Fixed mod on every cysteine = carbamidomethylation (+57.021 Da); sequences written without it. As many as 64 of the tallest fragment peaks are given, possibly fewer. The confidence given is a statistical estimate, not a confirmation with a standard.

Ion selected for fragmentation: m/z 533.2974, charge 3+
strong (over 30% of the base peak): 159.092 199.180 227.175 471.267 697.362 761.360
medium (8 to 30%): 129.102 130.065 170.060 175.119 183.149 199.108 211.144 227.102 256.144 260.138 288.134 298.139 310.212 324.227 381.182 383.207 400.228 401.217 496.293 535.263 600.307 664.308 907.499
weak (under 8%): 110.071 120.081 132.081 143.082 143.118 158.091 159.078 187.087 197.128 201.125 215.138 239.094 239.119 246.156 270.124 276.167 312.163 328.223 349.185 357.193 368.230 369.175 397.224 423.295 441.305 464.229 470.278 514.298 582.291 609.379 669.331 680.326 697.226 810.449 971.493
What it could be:
1) ILITWPLPEAAM[Oxidation]AR	0.98
Modifications: oxidation on M12
Calculated monoisotopic mass: 1596.8698 Da
Share of listed intensity explained: 66%
Bonds covered: 9 of 13
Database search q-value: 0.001
Observed mass: 1596.870 Da
Ions assigned:
y(1)-NH3+	158.091
W immonium	159.092
y(1)+	175.119
a(2)+	199.180
b(2)+	227.175
y(2)+	246.156
PEA internal	298.139
LIT-H2O internal	310.212
LIT internal	328.223
y(7)-CH4SO++	349.185
PEAA internal	369.175
y(7)++	381.182
ITW-H2O internal	383.207
WPL internal	397.224
y(4)-CH4SO+	400.228
ITW internal	401.217
b(4)-H2O+	423.295
b(4)+	441.305
y(4)+	464.229
y(5)-CH4SO+	471.267
LITW internal	514.298
y(5)+	535.263
y(6)-CH4SO+	600.307
b(5)-H2O+	609.379
y(6)+	664.308
y(7)-CH4SO+	697.362
y(7)+	761.360
y(8)-CH4SO+	810.449
y(9)-CH4SO+	907.499
y(9)+	971.493

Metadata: The sample comes from Hyphomicrobium sp. MC8b. The proteins had been digested by trypsin. Measured on Q Exactive HF.